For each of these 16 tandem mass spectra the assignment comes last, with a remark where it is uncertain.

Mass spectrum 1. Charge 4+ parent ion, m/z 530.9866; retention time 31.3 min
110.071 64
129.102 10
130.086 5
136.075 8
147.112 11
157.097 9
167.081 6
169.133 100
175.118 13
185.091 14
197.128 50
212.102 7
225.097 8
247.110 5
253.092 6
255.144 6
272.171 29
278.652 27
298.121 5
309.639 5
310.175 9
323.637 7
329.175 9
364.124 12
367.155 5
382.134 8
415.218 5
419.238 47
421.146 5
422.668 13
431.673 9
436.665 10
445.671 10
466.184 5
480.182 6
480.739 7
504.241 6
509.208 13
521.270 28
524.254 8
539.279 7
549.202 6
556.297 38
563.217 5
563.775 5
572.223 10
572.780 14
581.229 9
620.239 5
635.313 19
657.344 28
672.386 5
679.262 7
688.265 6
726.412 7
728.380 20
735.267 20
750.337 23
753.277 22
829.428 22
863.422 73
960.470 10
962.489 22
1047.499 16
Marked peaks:
- 110.071: imm H
- 419.238: y3
- 556.297: y4
- 272.171: y2
- 657.344: y5
- 278.652: y4++
- 829.428: y7
- 753.277: b7
- 728.380: y6
- 735.267: b7-H2O
- 1047.499: y9
- 185.091: internal SP
- 572.780: y10++
- 175.118: y1
- 364.124: b3-H2O
- 572.223: b11-H2O++
- 445.671: b8++
- 960.470: y8
- 436.665: b8-H2O++
- 581.229: b11++
- 157.097: internal SP-CO
- 329.175: y5++
- 382.134: b3
- 225.097: internal HS
- 524.254: y9++
- 480.739: y8++
- 167.081: internal SP-H2O
- 253.092: internal N(deam)H
- 480.182: b9-H2O++
- 688.265: b13-H2O++
- 255.144: y2-NH3
- 549.202: b5-H2O
- 620.239: b6-H2O
- 421.146: b4-H2O
- 563.775: y10-H2O++
- 415.218: y7++
Peptide call: EN(deam)HGQADHSPSMTATHFPR
Chance of being right: 98%
Other contenders: -
Bonds covered: 13 of 18 | Neutral mass: 2119.917 Da | Stretches of unproven order: E1-H3, G4-D7

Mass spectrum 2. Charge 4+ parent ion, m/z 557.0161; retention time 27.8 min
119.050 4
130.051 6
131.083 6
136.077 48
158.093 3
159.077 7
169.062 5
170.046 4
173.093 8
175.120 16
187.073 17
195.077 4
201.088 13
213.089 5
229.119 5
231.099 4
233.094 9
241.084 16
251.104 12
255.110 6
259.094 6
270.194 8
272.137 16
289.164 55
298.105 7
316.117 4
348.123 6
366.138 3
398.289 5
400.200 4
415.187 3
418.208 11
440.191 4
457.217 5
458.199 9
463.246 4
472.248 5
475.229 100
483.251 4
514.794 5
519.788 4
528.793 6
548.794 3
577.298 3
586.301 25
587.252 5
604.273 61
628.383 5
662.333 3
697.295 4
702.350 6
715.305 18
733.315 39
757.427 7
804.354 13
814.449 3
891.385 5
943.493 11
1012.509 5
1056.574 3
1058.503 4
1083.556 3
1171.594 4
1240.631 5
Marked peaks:
- 475.229: y4
- 604.273: y5
- 289.164: y2
- 136.077: imm Y
- 733.315: y6
- 586.301: b10++
- 715.305: y6-H2O
- 187.073: internal EG
- 241.084: internal EE-H2O
- 175.120: y1
- 272.137: y2-NH3
- 804.354: y7
- 201.088: internal AE
- 251.104: internal YS
- 943.493: b8
- 418.208: y3
- 458.199: y4-NH3
- 233.094: internal YS-H2O
- 270.194: b2
- 173.093: internal AE-CO
- 298.105: internal EEG-H2O
- 159.077: internal SA
- 757.427: b6
- 259.094: internal EE
- 528.793: b9++
- 702.350: b12-H2O++
- 131.083: internal SA-CO
- 229.119: internal ID
- 213.089: internal TE-H2O
- 472.248: b8++
- 169.062: internal EG-H2O
- 398.289: b3
- 891.385: y8
- 587.252: y5-NH3
- 628.383: b5
- 457.217: y4-H2O
- 400.200: y3-H2O
- 697.295: y12-H2O++
- 519.788: b9-H2O++
- 231.099: internal TE
- 463.246: b8-H2O++
- 1171.594: b10
- 316.117: internal EEG
- 415.187: internal GEID
- 814.449: b7
- 577.298: b10-H2O++
- 158.093: y1-NH3
- 1056.574: b9
Peptide call: RLKTEEGEIDYSAEEGENR
Chance of being right: 99%
Other contenders: -
Bonds covered: 16 of 18 | From protein: Heterogeneous nuclear ribonucleoprotein L-like (HNRNPLL, Q8WVV9) | Neutral mass: 2224.035 Da | Stretches of unproven order: R1-L2, T4-E5

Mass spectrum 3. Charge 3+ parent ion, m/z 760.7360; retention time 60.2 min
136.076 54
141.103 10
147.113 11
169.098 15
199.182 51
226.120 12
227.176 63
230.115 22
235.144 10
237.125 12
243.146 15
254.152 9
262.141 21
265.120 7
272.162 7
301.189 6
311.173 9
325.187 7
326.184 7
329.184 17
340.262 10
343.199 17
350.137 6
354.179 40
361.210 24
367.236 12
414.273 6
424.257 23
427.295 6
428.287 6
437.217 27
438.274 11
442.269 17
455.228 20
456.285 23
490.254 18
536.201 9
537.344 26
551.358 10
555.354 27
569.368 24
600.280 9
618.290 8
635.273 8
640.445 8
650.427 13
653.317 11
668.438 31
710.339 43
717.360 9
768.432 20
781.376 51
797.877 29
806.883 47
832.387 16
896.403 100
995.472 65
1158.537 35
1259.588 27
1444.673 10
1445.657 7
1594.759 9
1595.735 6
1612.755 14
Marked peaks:
- 896.403: y8
- 995.472: y9
- 227.176: b2
- 136.076: imm Y
- 199.182: a2
- 781.376: y7
- 806.883: y15++
- 710.339: y6
- 354.179: internal PAGQ
- 1158.537: y10
- 668.438: b7
- 797.877: y15-H2O++
- 1259.588: y11
- 361.210: y3
- 569.368: b6
- 230.115: internal QT
- 262.141: y2
- 455.228: internal PAGQT
- 490.254: y4
- 329.184: internal SAAV
- 343.199: y3-H2O
- 169.098: internal PA
- 1612.755: y15
- 650.427: b7-H2O
- 237.125: internal TY-CO
- 226.120: internal PAG
- 147.113: y1
- 653.317: y5
- 340.262: b3
- 141.103: internal PA-CO
- 551.358: b6-H2O
- 1444.673: y13
- 254.152: internal LSA-H2O
- 1594.759: y15-H2O
- 640.445: a7
- 618.290: internal PAGQTY
- 265.120: internal TY
- 325.187: internal VPAG
- 272.162: internal LSA
- 350.137: internal GYE
- 1595.735: y15-NH3
- 427.295: b4
Peptide call: LLLSAAVPAGQTYVDAGYEVDK
Chance of being right: 99%
Other contenders: -
Bonds covered: 17 of 21 | From protein: Chitotriosidase-1 (CHIT1, Q13231) | Neutral mass: 2279.186 Da | Stretches of unproven order: P8-A9, G10-Q11

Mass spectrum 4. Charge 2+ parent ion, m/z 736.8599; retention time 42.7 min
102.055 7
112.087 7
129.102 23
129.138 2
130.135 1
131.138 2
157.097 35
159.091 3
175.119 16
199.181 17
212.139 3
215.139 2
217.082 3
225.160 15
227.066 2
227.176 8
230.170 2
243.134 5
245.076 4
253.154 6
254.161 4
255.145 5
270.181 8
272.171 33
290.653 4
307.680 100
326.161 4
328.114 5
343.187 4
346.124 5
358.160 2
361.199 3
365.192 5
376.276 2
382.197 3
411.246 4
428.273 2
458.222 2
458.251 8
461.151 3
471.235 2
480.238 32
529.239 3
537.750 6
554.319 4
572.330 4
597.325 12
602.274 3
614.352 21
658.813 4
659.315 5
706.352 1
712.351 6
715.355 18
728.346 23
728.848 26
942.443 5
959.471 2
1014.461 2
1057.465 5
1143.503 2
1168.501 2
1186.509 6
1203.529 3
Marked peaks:
- 157.097: b1
- 272.171: y2
- 480.238: y7++
- 728.848: p-NH3++ isotope
- 129.102: a1
- 728.346: p-NH3++
- 614.352: y4
- 175.119: y1
- 597.325: y4-NH3
- 270.181: b2
- 112.087: imm R-NH3
- 102.055: imm E
- 537.750: y8++
- 712.351: y5-NH3
- 1186.509: y9-NH3
- 255.145: y2-NH3
- 243.134: internal IE
- 942.443: y7-NH3
- 1057.465: y8-NH3
- 365.192: y5++
- 346.124: internal EDT
- 659.315: y10++ isotope
- 328.114: internal EDT-H2O
- 411.246: y3-NH3
- 658.813: y10++
- 245.076: internal ED
- 343.187: internal WR
- 254.161: y2-H2O
- 602.274: y9++
- 217.082: internal DT
- 1203.529: y9
- 159.091: imm W
- 529.239: y8-NH3++
- 461.151: internal DTED
- 428.273: y3
- 471.235: y7-H2O++
- 959.471: y7
- 358.160: internal IED
- 215.139: internal IE-CO
- 227.066: internal ED-H2O
Peptide call: (carb)-LIEDTEDWRPR
Chance of being right: 99%
Other contenders: -
Bonds covered: 9 of 10 | From protein: PDZ and LIM domain protein 5 (PDLIM5, Q96HC4) | Neutral mass: 1471.705 Da | Stretches of unproven order: T5-E6

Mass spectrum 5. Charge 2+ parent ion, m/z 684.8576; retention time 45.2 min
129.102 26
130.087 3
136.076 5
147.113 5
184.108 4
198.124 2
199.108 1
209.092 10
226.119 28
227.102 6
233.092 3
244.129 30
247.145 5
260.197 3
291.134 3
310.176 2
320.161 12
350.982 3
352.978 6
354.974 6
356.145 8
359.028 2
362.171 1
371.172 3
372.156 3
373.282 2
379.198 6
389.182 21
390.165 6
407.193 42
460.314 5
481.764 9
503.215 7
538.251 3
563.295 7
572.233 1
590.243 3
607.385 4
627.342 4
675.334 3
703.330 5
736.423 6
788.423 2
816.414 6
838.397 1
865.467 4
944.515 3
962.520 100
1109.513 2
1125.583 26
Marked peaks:
- 962.520: y8
- 407.193: b3
- 244.129: b2
- 226.119: b2-H2O
- 129.102: y1-H2O
- 1125.583: y9
- 389.182: b3-H2O
- 481.764: y8++
- 356.145: internal PEE
- 563.295: y9++
- 503.215: internal PEEF
- 227.102: b2-NH3
- 390.165: b3-NH3
- 736.423: y6
- 379.198: a3
- 703.330: internal PEEFSL
- 147.113: y1
- 136.076: imm Y
- 460.314: y4
- 865.467: y7
- 607.385: y5
- 627.342: y10++
- 590.243: internal PEEFS
- 130.087: y1-NH3
- 260.197: y2
- 944.515: y8-H2O
- 1109.513: b9
- 373.282: y3
Peptide call: DKYPEEFSLLK
Chance of being right: 99%
Other contenders: -
Bonds covered: 10 of 10 | From protein: Spermatogenesis-associated serine-rich protein 1 (SPATS1, Q496A3) | Neutral mass: 1367.701 Da | Stretches of unproven order: none

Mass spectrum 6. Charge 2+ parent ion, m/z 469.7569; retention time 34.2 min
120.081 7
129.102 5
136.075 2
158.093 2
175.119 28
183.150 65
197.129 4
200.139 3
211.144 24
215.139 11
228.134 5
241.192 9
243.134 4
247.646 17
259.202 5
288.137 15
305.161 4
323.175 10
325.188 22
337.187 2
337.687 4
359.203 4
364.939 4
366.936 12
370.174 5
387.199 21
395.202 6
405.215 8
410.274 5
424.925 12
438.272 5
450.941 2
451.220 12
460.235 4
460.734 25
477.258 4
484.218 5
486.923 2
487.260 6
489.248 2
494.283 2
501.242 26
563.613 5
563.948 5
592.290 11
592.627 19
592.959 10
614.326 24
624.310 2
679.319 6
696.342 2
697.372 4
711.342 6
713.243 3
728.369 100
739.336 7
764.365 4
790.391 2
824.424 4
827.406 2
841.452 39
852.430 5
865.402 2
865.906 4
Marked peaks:
- 728.369: y6
- 183.150: a2
- 841.452: y7
- 175.119: y1
- 501.242: y4
- 211.144: b2
- 614.326: y5
- 325.188: b3
- 387.199: y3
- 711.342: y6-NH3
- 370.174: y3-NH3
- 228.134: internal LN
- 484.218: y4-NH3
- 410.274: a4
- 438.272: b4
- 824.424: y7-NH3
- 200.139: internal LN-CO
- 158.093: y1-NH3
Peptide call: PLNINPDR
Chance of being right: 99%
Other contenders: -
Bonds covered: 6 of 7 | From protein: Doublesex- and mab-3-related transcription factor B1 (DMRTB1, Q96MA1) | Neutral mass: 937.499 Da | Stretches of unproven order: P6-D7

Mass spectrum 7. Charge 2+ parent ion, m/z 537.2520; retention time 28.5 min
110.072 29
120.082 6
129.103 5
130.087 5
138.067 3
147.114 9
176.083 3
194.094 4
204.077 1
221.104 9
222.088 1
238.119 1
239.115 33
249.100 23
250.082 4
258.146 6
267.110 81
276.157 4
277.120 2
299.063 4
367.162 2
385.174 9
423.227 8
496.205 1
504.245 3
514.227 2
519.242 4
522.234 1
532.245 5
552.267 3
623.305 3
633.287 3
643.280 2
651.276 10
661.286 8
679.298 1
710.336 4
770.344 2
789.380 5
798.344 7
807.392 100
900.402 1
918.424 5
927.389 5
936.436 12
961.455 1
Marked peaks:
- 807.392: y7
- 267.110: b2
- 239.115: a2
- 110.072: imm H
- 249.100: b2-H2O
- 936.436: y8
- 651.276: b6
- 147.114: y1
- 385.174: internal EPSA
- 423.227: y3
- 661.286: internal PSAEFE
- 798.344: b7
- 258.146: y2-H2O
- 120.082: imm F
- 129.103: y1-H2O
- 927.389: b8
- 789.380: y7-H2O
- 130.087: y1-NH3
- 918.424: y8-H2O
- 532.245: internal PSAEF
- 276.157: y2
- 710.336: y6
- 623.305: y5
- 552.267: y4
- 277.120: internal EF
- 522.234: b5
Peptide call: HEPSAEFEK
Chance of being right: 99%
Other contenders: -
Bonds covered: 8 of 8 | From protein: Neurogenic differentiation factor 1 (NEUROD1, Q13562) | Neutral mass: 1072.489 Da | Stretches of unproven order: none

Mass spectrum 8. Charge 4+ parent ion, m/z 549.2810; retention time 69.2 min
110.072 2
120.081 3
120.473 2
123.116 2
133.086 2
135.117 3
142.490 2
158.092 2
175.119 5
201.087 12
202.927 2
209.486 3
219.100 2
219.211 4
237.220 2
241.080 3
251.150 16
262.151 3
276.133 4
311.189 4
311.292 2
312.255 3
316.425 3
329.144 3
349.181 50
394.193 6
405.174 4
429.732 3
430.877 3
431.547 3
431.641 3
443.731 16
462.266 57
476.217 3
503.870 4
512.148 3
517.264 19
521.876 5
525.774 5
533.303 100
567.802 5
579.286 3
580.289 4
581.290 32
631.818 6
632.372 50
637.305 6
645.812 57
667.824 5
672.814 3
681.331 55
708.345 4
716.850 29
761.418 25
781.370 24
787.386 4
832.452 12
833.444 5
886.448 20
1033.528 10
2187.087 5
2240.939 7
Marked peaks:
- 533.303: y5
- 645.812: b11++
- 462.266: y4
- 681.331: b12++
- 349.181: y3
- 632.372: y6
- 581.290: b10++
- 716.850: b13++
- 761.418: y7
- 781.370: b14++
- 886.448: b8
- 517.264: b9++
- 443.731: b8++
- 251.150: b2
- 201.087: internal EA
- 832.452: y8
- 1033.528: b9
- 637.305: b11-NH3++
- 394.193: b7++
- 175.119: y1
- 787.386: b7
- 708.345: b13-NH3++
- 405.174: internal FQE
- 276.133: internal FQ
- 580.289: b5 isotope
- 672.814: b12-NH3++
- 430.877: b11+++
- 579.286: b5
- 262.151: y2
- 120.081: imm F
- 329.144: internal DNV
- 110.072: imm H
- 158.092: y1-NH3
Peptide call: LHDNVHAVFQEAAEVALSSR via the M+1 peak
Chance of being right: 90%
Other contenders: -
Bonds covered: 15 of 19 | From protein: Rho-related GTP-binding protein RhoD (RHOD, O00212) | Neutral mass: 2193.095 Da (M+1 peak) | Stretches of unproven order: L1-H2, D3-V5, H6-A7

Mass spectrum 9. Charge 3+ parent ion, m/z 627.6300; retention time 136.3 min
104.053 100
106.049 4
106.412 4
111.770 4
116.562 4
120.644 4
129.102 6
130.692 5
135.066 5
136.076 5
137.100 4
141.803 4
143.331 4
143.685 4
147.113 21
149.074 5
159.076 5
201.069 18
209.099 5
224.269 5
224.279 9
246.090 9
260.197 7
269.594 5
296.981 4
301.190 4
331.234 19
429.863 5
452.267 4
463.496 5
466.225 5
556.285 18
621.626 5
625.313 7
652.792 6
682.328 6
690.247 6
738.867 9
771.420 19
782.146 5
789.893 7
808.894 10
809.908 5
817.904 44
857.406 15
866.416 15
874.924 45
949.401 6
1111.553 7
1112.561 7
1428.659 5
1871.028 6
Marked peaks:
- 104.053: imm M
- 874.924: y16++
- 817.904: y15++
- 147.113: y1
- 771.420: y7
- 331.234: y3
- 556.285: y10++
- 866.416: y16-NH3++
- 808.894: y15-H2O++
- 246.090: b2
- 738.867: y13++
- 1112.561: y10 isotope
- 1111.553: y10
- 260.197: y2
- 682.328: y12++
- 129.102: y1-H2O
- 621.626: p-NH3+++
- 159.076: internal GT
Peptide call: MNGTLDHPDQPDLDAIK via the M+1 peak
Chance of being right: 80%
Other contenders: MN(deam)GTLDHPDQPDLDAIK, 10%
From protein: CUGBP Elav-like family member 1 (CELF1, Q92879) | Neutral mass: 1879.868 Da (M+1 peak)

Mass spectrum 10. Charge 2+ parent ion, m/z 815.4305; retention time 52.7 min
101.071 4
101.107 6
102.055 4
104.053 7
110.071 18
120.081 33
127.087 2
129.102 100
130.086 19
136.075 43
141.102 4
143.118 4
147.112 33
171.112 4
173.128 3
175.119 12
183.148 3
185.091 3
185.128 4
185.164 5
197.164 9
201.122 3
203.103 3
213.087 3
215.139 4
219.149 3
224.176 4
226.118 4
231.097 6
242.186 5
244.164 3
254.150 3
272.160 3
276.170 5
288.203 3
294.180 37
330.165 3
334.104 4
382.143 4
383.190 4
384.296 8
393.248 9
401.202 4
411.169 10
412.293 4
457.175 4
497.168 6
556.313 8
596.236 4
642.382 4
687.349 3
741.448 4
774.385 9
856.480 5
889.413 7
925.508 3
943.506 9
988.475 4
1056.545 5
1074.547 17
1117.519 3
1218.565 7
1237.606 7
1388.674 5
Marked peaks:
- 129.102: y1-H2O
- 136.075: imm Y
- 294.180: y2
- 120.081: imm F
- 147.112: y1
- 130.086: y1-NH3
- 1074.547: b10
- 774.385: y6
- 943.506: b9
- 393.248: y3
- 384.296: a4
- 556.313: y4
- 1237.606: b11
- 889.413: y7
- 104.053: imm M
- 1218.565: y10
- 497.168: internal DSMY
- 101.107: a1
- 231.097: internal TE
- 276.170: y2-H2O
- 242.186: b2
- 856.480: b8
- 1056.545: b10-H2O
- 1388.674: y12
- 382.143: internal SMY
- 224.176: b2-H2O
- 642.382: b6
- 143.118: internal LG-CO
- 102.055: imm E
- 171.112: internal LG
- 215.139: internal LT
- 412.293: b4
- 741.448: b7
- 988.475: y8
- 401.202: internal GLTE
- 334.104: internal DSM
- 213.087: internal TE-H2O
- 254.150: internal GLT-H2O
- 925.508: b9-H2O
- 330.165: internal TEV
- 687.349: y5
- 203.103: internal TE-CO
- 272.160: internal GLT
- 1117.519: y9
Peptide call: KLGLTEVDSMYVFK
Chance of being right: 99%
Other contenders: -
Bonds covered: 11 of 13 | From protein: Calsequestrin-1 (CASQ1, P31415) | Neutral mass: 1628.846 Da | Stretches of unproven order: K1-L2, G3-L4

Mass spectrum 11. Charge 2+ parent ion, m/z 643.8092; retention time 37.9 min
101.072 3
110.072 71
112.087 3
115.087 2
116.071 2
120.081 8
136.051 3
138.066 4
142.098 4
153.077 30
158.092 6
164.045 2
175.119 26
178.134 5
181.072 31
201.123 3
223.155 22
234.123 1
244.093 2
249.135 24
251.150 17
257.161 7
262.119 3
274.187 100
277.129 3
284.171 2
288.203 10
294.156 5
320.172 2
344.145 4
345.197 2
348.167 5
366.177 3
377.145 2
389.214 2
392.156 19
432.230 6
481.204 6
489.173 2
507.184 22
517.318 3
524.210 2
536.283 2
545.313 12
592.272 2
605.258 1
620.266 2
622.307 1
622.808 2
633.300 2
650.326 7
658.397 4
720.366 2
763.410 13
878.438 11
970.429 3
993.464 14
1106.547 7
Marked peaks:
- 274.187: y2
- 110.072: imm H
- 181.072: b1
- 153.077: a1
- 175.119: y1
- 993.464: y8
- 763.410: y6
- 878.438: y7
- 120.081: imm F
- 650.326: y5
- 257.161: y2-NH3
- 1106.547: y9
- 158.092: y1-NH3
- 294.156: b2
- 344.145: internal LDD
- 262.119: internal NF
- 112.087: imm R-NH3
- 377.145: internal NFD
- 633.300: y5-NH3
- 524.210: b4
- 389.214: y3
- 536.283: y4
- 234.123: internal NF-CO
Peptide call: (carb)-HLDDINFDVR
Chance of being right: 99%
Other contenders: -
Bonds covered: 9 of 9 | From protein: Small subunit processome component 20 homolog (UTP20, O75691) | Neutral mass: 1285.604 Da | Stretches of unproven order: none

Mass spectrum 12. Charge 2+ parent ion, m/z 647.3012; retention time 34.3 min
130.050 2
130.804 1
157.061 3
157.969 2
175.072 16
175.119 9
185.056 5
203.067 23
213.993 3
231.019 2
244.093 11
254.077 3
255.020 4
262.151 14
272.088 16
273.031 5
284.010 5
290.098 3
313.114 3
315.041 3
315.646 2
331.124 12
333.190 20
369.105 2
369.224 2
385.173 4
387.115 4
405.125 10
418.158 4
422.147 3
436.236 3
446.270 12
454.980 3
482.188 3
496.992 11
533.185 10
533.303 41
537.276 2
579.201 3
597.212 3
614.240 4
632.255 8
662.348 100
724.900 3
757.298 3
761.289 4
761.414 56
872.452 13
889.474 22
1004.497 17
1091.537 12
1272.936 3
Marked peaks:
- 662.348: y6
- 761.414: y7
- 533.303: y5
- 203.067: b2
- 889.474: y8
- 333.190: y3
- 1004.497: y9
- 175.072: a2
- 272.088: b3-H2O
- 262.151: y2
- 872.452: y8-NH3
- 446.270: y4
- 1091.537: y10
- 331.124: internal SDQ
- 244.093: internal DQ
- 405.125: b4
- 533.185: b5
- 175.119: y1
- 632.255: b6
- 185.056: b2-H2O
- 418.158: internal SSDQ
- 614.240: b6-H2O
- 761.289: b7
- 387.115: b4-H2O
- 436.236: y8-H2O++
- 290.098: b3
- 313.114: internal SDQ-H2O
Peptide call: DSSDQVESLASR
Chance of being right: 99%
Other contenders: -
Bonds covered: 10 of 11 | From protein: Coiled-coil domain-containing protein 185 (CCDC185, Q8N715) | Neutral mass: 1292.588 Da | Stretches of unproven order: D1-S2

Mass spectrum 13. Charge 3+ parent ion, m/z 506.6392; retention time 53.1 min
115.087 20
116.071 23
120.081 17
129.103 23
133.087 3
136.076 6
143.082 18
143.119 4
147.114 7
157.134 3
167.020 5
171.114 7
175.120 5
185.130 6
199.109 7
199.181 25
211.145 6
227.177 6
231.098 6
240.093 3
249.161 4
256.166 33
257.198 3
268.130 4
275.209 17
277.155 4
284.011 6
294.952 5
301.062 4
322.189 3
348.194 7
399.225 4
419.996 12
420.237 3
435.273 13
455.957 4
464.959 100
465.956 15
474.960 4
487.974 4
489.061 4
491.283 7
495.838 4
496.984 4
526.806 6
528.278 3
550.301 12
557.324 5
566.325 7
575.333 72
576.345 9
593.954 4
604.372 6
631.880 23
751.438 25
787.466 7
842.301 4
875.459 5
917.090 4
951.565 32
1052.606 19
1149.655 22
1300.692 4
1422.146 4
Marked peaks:
- 575.333: y10++
- 256.166: b3
- 951.565: y8
- 199.181: internal IL-CO
- 751.438: y6
- 129.103: y1-H2O
- 631.880: y11++
- 1149.655: y10
- 115.087: a2
- 1052.606: y9
- 143.082: b2
- 275.209: y2
- 120.081: imm F
- 199.109: internal PT
- 171.114: internal PT-CO
- 566.325: y10-H2O++
- 147.114: y1
- 348.194: internal SIF
- 491.283: y4
- 526.806: y9++
- 227.177: internal IL
- 211.145: internal LP
- 185.130: internal AI
- 604.372: y5
- 399.225: internal LPTS
- 157.134: internal AI-CO
- 257.198: y2-H2O
Peptide call: AAILPTSIFLTN(deam)KK
Chance of being right: 99%
Other contenders: -
Bonds covered: 10 of 13 | From protein: Protein arginine N-methyltransferase 5 (PRMT5, O14744) | Neutral mass: 1516.896 Da | Stretches of unproven order: S7-I8, T11-N12

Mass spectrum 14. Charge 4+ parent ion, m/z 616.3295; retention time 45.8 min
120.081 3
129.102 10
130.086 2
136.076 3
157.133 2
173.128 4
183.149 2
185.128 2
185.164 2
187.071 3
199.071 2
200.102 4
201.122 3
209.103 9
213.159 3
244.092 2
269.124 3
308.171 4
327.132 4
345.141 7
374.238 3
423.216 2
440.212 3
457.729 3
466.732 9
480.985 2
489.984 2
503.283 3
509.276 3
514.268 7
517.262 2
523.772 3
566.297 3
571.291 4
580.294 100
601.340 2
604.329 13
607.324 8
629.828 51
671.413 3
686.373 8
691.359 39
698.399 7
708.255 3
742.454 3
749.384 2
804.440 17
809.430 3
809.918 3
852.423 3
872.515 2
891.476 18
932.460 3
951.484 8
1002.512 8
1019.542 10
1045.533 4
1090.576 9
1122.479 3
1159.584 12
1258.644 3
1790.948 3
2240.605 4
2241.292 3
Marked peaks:
- 580.294: b11++
- 629.828: b12++
- 691.359: y6
- 891.476: y8
- 804.440: y7
- 604.329: y5
- 1159.584: b11
- 1019.542: y9
- 129.102: y1-H2O
- 466.732: b9++
- 1090.576: y10
- 209.103: b2
- 1002.512: y9-NH3
- 686.373: b13++
- 345.141: internal TEN
- 514.268: b10-H2O++
- 308.171: b3
- 571.291: b11-H2O++
- 173.128: internal SI-CO
- 200.102: internal AQ
- 1045.533: b10
- 327.132: internal TEN-H2O
- 503.283: y4
- 201.122: internal SI
- 1258.644: b12
- 374.238: y3
- 932.460: b9
- 213.159: internal VL
- 457.729: b9-H2O++
- 157.133: internal LA-CO
- 244.092: internal EN
- 130.086: y1-NH3
- 185.128: internal LA
- 185.164: internal VL-CO
- 423.216: b8++
Peptide call: AHVLAHSESINVIAQSLSTENIK via the M+1 peak
Chance of being right: 90%
Other contenders: -
Bonds covered: 15 of 22 | From protein: Disheveled-associated activator of morphogenesis 1 (DAAM1, Q9Y4D1) | Neutral mass: 2461.289 Da (M+1 peak) | Stretches of unproven order: A1-H2, L4-E8, N21-K23

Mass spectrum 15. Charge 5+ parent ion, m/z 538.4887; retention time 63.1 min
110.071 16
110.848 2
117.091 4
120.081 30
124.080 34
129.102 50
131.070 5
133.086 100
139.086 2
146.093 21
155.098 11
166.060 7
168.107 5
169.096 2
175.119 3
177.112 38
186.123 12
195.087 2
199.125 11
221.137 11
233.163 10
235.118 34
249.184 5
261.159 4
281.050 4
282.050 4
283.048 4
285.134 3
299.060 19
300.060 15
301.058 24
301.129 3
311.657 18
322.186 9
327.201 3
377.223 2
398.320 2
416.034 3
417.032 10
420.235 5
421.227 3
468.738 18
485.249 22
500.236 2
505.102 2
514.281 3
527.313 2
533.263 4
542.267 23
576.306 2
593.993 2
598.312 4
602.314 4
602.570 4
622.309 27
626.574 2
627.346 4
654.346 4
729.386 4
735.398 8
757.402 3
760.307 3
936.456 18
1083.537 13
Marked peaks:
- 133.086: b3-H2O++
- 235.118: internal PH
- 120.081: imm F
- 622.309: y4
- 542.267: y9++
- 485.249: y3
- 311.657: y4++
- 468.738: y8++
- 110.071: imm H
- 1083.537: y9
- 186.123: b2
- 233.163: internal FL-CO
- 322.186: y2
- 735.398: y5
- 420.235: b4
- 261.159: internal FL
- 533.263: y9-H2O++
- 175.119: y1
- 285.134: internal HF
- 301.129: internal HY
- 195.087: internal GH
- 169.096: b2-NH3
Peptide call: GKPHFTLEGHKFLIFGGSIHYFR
Chance of being right: 90%
Other contenders: -
Bonds covered: 9 of 22 | From protein: Beta-galactosidase-1-like protein 3 (GLB1L3, Q8NCI6) | Neutral mass: 2687.407 Da | Stretches of unproven order: G1-K2, P3-H4, F5-I14, G16-S18

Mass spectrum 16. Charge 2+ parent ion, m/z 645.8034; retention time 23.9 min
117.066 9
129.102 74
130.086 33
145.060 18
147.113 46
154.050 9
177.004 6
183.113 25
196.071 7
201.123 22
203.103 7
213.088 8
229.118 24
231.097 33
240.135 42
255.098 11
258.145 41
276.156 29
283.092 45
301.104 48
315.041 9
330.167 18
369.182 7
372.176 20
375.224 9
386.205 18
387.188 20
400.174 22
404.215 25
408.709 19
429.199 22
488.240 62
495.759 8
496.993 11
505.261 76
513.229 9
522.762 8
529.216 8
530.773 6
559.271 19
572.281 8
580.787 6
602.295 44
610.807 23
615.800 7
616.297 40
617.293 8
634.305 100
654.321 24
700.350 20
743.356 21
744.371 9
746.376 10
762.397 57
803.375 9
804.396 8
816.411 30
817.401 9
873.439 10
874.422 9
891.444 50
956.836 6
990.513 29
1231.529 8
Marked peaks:
- 129.102: y1-H2O
- 488.240: internal ETKE
- 762.397: y6
- 891.444: y7
- 301.104: b2
- 147.113: y1
- 283.092: b2-H2O
- 258.145: y2-H2O
- 130.086: y1-NH3
- 276.156: y2
- 990.513: y8
- 400.174: b3
- 372.176: a3
- 873.439: y7-H2O
- 874.422: y7-NH3
- 495.759: y8++
- 529.216: b4
Peptide call: (ac)-EEVEQETKEK
Chance of being right: 99%
Other contenders: -
Bonds covered: 5 of 9 | From protein: Neurofilament medium polypeptide (NEFM, P07197) | Neutral mass: 1289.592 Da | Stretches of unproven order: E1-E2, Q5-K8

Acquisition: The biological source of the sample is Homo sapiens. Peptides were produced with trypsin as the protease. Fragment ions were generated by HCD.